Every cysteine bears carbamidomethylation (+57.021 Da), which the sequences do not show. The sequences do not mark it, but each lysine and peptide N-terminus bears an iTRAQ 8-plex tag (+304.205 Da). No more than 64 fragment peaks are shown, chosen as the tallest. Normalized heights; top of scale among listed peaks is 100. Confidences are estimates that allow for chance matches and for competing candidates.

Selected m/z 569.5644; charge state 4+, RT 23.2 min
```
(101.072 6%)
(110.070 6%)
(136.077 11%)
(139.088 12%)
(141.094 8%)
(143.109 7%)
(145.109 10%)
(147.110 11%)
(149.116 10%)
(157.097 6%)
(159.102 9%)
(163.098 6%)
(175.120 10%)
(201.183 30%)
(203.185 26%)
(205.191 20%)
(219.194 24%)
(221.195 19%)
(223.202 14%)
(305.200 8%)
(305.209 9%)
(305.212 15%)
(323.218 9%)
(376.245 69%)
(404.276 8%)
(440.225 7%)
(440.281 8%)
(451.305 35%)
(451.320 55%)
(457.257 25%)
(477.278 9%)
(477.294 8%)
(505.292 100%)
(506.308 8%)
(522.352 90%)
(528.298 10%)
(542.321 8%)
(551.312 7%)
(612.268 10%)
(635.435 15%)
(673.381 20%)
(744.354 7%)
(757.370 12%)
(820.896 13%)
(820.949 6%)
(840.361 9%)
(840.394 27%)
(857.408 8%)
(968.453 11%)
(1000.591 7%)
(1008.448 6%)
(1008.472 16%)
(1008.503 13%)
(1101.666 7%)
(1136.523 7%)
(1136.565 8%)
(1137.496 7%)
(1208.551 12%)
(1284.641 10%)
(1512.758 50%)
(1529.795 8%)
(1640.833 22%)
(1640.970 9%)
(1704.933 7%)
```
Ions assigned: 451.320 = y1, 522.352 = y2, 635.435 = y3, 376.245 = b1, 505.292 = b2, 673.381 = b4, 1284.641 = b9, 1512.758 = b11, 1640.833 = b12, 477.294 = a2, 101.072 = immonium Q, 305.212 = cleaved tag
Top hit: AEPAPNRDELDQLAK
Estimated probability: 0.99
Formula: C84[13C]14H163N27[15N]2O32 | Theoretical neutral mass: 2274.2429 Da | Share of listed intensity explained: 43% | Bond coverage: 8 of 14 | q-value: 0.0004 | Species: Felis catus | Measured neutral mass: 2274.228 Da

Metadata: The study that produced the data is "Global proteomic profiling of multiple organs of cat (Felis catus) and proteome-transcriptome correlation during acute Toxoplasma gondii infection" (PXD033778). The sample comes from Felis catus. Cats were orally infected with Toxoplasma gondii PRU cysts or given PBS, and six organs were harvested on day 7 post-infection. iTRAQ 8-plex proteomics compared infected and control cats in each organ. Conditions of this sample: time: 7 days post-infection. Peptides were generated by digestion with trypsin. MS used: TripleTOF 5600.